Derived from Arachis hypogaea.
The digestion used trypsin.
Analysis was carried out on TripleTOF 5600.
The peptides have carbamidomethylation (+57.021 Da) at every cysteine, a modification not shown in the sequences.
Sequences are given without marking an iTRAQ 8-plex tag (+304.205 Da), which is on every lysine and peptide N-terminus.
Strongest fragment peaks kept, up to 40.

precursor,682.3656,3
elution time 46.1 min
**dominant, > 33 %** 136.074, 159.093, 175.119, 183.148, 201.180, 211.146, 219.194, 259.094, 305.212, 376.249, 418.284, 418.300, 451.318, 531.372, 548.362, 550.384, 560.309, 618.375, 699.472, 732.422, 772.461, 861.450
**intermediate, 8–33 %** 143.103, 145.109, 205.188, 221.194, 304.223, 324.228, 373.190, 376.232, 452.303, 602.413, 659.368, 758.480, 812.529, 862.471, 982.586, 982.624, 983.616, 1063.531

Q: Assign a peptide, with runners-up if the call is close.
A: ALENEMAPILVVATNR, probability 99%

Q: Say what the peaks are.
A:
175.119 → y1
560.309 → y5
659.368 → y6
772.461 → y7
982.586 → y9
376.249 → b1
618.375 → b3
732.422 → b4
861.450 → b5
1063.531 → b7
373.190 → y3-NH3
324.228 → int PIL
305.212 → intact tag

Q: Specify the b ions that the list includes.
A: b1, b3, b4, b5 and b7.